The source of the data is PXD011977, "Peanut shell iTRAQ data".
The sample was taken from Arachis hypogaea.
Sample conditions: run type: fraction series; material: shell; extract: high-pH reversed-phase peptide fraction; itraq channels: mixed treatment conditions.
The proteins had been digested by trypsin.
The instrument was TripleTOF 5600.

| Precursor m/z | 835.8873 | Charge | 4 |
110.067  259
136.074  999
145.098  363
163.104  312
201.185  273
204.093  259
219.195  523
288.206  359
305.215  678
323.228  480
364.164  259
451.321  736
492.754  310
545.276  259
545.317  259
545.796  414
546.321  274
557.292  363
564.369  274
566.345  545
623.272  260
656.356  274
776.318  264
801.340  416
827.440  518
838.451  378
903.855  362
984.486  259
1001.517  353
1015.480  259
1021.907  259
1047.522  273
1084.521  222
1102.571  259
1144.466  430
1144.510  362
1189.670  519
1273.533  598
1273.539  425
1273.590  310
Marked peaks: y1 +K(+304.21) = 451.321, y2 +D = 566.345, b2 +(+304.21)-HD = 557.292, b6 = 1015.480, b7 +E = 1144.510, b8 +E = 1273.539, b10²⁺ +YD = 776.318, b15²⁺ = 1021.907, b13-H2O²⁺ = 903.855, immonium Y = 136.074
Likeliest peptide: (+304.21)-HDDEVDEEYDEGSFALTEQNFDK(+304.21) (90%)
Mods: an iTRAQ 8-plex tag on the N-terminus and an iTRAQ 8-plex tag on K23
Formula: C130[13C]14H210N34[15N]2O55
Error: +1.4 ppm
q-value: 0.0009
Protein: Thioredoxin domain-containing protein (Ahy_A03g015013, A0A445DZ71)
Precursor neutral mass: 3339.520 Da